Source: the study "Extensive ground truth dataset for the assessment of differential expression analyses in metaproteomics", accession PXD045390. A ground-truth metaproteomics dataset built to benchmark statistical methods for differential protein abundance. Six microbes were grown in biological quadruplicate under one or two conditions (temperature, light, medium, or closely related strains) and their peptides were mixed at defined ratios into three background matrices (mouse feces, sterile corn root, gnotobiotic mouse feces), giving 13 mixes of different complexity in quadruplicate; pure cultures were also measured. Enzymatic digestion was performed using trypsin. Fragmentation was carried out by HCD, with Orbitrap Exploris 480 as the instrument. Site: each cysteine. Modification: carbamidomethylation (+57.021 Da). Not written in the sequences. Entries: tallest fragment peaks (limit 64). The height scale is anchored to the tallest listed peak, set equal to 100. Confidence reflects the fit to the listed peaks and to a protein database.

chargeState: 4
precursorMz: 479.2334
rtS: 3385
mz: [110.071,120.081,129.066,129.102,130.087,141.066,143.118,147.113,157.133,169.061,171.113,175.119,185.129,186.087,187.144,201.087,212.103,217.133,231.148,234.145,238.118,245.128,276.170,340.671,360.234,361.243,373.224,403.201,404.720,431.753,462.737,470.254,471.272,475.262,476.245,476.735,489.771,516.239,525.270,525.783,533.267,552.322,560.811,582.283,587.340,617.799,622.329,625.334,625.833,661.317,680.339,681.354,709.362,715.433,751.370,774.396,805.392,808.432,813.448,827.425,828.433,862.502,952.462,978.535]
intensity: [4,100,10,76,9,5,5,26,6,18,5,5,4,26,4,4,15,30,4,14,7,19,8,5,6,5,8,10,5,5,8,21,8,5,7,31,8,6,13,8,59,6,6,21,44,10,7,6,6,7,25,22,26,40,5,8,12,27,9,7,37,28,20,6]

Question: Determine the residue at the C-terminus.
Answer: K, that is, lysine.

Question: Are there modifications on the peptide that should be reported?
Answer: No, none to report.

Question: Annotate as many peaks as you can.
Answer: 147.113 y(1); 234.145 y(2); 476.245 y(4); 533.267 y(5); 680.339 y(6); 340.671 y(6) 2+; 751.370 y(7); 171.113 b(2); 805.392 b(7); 403.201 b(7) 2+; 952.462 b(8); 476.735 b(8) 2+; 582.283 b(10) 2+; 617.799 b(11) 2+; 129.102 y(1)-H2O; 130.087 y(1)-NH3; 516.239 y(5)-NH3; 143.118 a(2); 110.071 imm. H; 120.081 imm. F

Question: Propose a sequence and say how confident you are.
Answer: LGHRPEDFPNAFGNQSK
Est. probability: 90%
Competing matches: none found
Likely also present: GQEAAGIVSFDGKR/3 at m/z 478.91, with 175.119 y(1); 186.087 b(2); 360.234 y(3); 475.262 y(4); 622.329 y(5); 709.362 y(6); 808.432 y(7); 978.535 y(9)